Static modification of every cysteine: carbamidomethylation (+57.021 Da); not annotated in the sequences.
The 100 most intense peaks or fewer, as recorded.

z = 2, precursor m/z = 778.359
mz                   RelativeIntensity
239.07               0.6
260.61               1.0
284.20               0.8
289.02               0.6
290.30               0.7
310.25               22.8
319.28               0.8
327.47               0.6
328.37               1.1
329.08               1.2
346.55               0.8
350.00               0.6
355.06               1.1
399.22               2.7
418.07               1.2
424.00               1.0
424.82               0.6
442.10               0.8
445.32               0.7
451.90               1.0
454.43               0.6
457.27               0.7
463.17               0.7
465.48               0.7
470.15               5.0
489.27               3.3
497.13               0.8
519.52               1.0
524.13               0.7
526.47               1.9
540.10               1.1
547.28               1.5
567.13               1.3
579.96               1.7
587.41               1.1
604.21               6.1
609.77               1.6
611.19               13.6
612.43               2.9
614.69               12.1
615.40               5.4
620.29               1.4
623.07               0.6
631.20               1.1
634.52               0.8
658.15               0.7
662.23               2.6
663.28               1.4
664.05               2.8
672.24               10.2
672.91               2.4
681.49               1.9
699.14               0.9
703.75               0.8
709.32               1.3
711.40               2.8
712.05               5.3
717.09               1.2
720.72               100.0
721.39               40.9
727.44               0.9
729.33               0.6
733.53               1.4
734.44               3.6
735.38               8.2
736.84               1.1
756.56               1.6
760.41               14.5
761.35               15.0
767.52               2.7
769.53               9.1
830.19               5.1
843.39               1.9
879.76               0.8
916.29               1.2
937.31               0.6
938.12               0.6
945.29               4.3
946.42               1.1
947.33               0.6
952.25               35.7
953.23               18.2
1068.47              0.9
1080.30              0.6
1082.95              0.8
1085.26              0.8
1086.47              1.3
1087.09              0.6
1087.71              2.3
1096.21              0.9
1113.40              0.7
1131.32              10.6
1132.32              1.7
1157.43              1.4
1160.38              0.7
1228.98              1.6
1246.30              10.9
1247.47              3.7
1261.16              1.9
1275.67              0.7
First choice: DPDAAK[Label:13C(6)]PEDWDER[Label:13C(6)]
Posterior probability: 99%
Mods: a heavy SILAC label on K6 and a heavy SILAC label on R13
Monoisotopic mass: 1554.6989 Da
Bonds covered: 10 of 12
From protein: Calreticulin (Calr, P14211)
Residues whose order the peaks leave open: P7-E8, E12-R13
Matched peaks:
mz,ion
310.25,y2
611.19,y4
952.25,y7
614.69,y10^2
672.24,y11^2
720.72,y12^2
399.22,b4
470.15,b5
604.21,b6
830.19,b8
945.29,b9
1131.32,b10
1246.30,b11
769.53,parent-18^2
946.42,b9 isotope
953.23,y7 isotope
1132.32,b10 isotope
1247.47,b11 isotope

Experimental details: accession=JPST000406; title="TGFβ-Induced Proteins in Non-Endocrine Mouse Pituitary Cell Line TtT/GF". The biological material was derived from Mus musculus. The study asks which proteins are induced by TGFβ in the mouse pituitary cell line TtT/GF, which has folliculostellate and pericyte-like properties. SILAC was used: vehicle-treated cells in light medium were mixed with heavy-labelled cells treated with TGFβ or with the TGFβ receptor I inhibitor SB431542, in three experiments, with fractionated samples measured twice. Enzymatic digestion was performed using trypsin. Spectrometer: LTQ Orbitrap. Fragment m/z values are accurate only to about 0.5.